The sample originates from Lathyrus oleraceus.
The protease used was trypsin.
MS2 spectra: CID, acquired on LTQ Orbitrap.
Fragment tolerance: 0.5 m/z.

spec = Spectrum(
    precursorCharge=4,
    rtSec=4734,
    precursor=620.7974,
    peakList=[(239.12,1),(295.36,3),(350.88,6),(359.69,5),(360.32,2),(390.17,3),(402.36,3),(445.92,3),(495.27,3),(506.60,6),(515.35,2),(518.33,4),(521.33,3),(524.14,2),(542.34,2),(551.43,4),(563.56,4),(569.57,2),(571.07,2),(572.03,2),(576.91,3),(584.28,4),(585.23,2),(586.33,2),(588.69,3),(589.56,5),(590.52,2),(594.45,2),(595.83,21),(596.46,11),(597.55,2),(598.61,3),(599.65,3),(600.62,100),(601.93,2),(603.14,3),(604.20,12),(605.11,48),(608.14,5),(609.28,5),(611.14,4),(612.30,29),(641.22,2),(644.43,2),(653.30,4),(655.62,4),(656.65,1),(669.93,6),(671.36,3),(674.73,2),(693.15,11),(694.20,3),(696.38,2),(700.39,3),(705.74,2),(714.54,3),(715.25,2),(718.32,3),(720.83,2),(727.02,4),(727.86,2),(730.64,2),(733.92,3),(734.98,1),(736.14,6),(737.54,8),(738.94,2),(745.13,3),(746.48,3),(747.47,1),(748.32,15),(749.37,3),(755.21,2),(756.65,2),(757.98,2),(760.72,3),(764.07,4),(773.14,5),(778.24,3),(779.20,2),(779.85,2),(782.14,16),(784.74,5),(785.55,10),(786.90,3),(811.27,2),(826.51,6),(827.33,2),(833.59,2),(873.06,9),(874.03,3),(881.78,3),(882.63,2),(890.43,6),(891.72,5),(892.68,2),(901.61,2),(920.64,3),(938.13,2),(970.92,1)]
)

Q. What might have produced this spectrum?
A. HTGVM(+15.99)VGMGQKDAYVGDEAQSKR
Probability correct: 0.98

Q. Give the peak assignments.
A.
  390.17 y3
  518.33 y4
  718.32 y6
  890.43 y8
  612.30 y11^2
  748.32 y21^3
  782.14 y22^3
  873.06 b17-18^2

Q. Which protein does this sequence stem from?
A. Actin-1 (P30164, Pisum sativum), residues 41 to 63; number of other genes with the same peptide: 11.

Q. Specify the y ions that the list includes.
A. y3, y4, y6, y8, y11, y21 and y22.

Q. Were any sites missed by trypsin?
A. Count: 2. Location: after K11 and K22.